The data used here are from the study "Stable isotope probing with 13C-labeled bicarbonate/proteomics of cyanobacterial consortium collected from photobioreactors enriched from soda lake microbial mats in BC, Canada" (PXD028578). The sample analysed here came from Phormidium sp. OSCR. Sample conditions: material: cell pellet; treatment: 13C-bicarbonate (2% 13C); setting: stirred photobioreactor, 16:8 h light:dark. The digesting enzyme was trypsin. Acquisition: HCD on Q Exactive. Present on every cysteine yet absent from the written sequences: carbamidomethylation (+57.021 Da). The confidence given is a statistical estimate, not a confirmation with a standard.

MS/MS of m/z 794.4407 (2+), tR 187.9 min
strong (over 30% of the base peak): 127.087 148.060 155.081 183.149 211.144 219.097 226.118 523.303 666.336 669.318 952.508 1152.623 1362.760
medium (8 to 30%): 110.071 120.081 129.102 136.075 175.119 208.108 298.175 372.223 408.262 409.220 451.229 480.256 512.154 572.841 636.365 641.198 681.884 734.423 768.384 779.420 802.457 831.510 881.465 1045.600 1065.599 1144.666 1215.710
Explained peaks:
y1 +E 148.060
y2 +A 219.097
y6 669.318
y7 +V 768.384
y8 +L 881.465
y9 +A 952.508
y10 +L 1065.599
y11 +S 1152.623
y13 +PL 1362.760
y13++ 681.884
b2 +GP 155.081
b3 +A 226.118
b7 636.365
b3-H2O 208.108
a2 127.087
int. PL-CO 183.149
int. PL 211.144
int. PLS 298.175
int. VHVD 451.229
immonium H 110.071
Peptide candidates:
#1 GPAPLSLALVHVDVAE, probability 0.99
Modifications: none
Elemental formula: C72H118N18O22
Precursor mass error: +0.0 ppm
Matched intensity: 65%
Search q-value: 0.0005
Cleavage: one end was not made by the enzyme